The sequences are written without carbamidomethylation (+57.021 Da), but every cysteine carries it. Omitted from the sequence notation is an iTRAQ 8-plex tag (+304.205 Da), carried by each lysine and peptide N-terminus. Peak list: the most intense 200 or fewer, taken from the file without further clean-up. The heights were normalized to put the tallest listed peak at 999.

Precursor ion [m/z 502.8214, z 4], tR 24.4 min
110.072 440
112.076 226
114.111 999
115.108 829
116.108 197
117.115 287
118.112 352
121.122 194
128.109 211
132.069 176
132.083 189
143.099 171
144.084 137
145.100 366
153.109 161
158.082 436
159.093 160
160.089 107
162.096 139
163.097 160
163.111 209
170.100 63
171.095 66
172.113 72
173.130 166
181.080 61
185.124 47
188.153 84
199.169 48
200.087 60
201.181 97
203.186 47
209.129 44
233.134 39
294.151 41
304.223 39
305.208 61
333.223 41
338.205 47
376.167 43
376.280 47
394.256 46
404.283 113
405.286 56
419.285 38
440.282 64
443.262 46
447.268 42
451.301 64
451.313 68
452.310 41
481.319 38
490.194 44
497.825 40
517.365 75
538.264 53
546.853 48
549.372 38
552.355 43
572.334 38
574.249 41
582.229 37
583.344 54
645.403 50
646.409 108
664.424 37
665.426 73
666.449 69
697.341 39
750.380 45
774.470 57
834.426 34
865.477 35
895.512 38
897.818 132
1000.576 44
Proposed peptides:
  VLEQHKLTK [0.99]
Calculated monoisotopic mass: 2007.2609 Da
Error: -2.2 ppm
Intensity explained: 43%
Cleavages seen: 8 of 8
From protein: Radixin (Rdx, P26043)
Protein positions: 157-165
Order not fixed by the main ion series: none
Peak annotations:
110.072  imm. H
114.111  reporter ion
115.108  reporter ion
116.108  reporter ion
117.115  reporter ion
118.112  reporter ion
121.122  reporter ion
333.223  y3++
376.280  a1
404.283  b1
405.286  b1 isotope
447.268  b5-H2O++
451.313  y1
517.365  b2
549.372  y4++
552.355  y2
646.409  b3
774.470  b4

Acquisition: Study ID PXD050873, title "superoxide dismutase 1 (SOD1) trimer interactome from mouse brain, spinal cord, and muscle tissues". Sample species: Mus musculus. Conditions of this sample: genotype: wild type; material: skeletal muscle; extract: bead-bound proteins from SOD1 pull-down. Proteins were digested with trypsin. Instrument used: 5800 TOF/TOF.